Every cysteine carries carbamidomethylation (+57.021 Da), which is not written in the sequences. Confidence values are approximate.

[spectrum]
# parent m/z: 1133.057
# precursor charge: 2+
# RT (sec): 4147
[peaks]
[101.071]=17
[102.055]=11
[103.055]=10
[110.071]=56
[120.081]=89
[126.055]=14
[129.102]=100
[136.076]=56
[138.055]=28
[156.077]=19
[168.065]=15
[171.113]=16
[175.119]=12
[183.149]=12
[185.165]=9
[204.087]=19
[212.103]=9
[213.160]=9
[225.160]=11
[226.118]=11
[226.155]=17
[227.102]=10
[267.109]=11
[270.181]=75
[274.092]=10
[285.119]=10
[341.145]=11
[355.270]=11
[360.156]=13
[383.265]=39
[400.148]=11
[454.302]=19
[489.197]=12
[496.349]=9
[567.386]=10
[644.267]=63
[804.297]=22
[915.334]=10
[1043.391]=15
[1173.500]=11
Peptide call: GLVLIAFSQYLQQCPFDEH (prob. 0.99)
Mods: only the fixed ones
Elemental formula: C104H153N25O30S
Calculated mass: 2264.0936 Da
Matched intensity: 66%
Protein match: Albumin (ALB, P02769)
Location: 45-63
Taxon: Bos taurus
Observed mass: 2264.099 Da
Specificity: one end was not made by the enzyme
Fragment assignments: y1+ 156.077 | y2+ 285.119 | y3+ 400.148 | y5+ 644.267 | y6+ 804.297 | y9+ 1173.500 | b2+ 171.113 | b3+ 270.181 | b4+ 383.265 | b5+ 496.349 | b6+ 567.386 | y2-H2O+ 267.109 | y7-NH3+ 915.334 | y8-NH3+ 1043.391 | a4+ 355.270 | int LV-CO 185.165 | int LV 213.160 | int PFD 360.156 | int PFDE 489.197 | Q immonium 101.071 | E immonium 102.055 | H immonium 110.071 | F immonium 120.081 | Y immonium 136.076

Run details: Species in the dataset: Homo sapiens and Mycobacterium tuberculosis H37Rv. Proof-of-concept study testing whether pulmonary tuberculosis can be diagnosed from exhaled breath condensate (EBC) by detecting Mycobacterium tuberculosis lipids, lipoarabinomannan and proteins. Label-free proteomics compared individual EBCs from smear-positive adult TB patients and culture- or smear-positive children with healthy adults, healthy children and adults with bacterial pneumonia, and followed some children during anti-TB treatment. Sample details: material: exhaled breath condensate; extract: total protein, trypsin digest. Cleaved with trypsin. What were the spectra measured on? Q Exactive HF-X.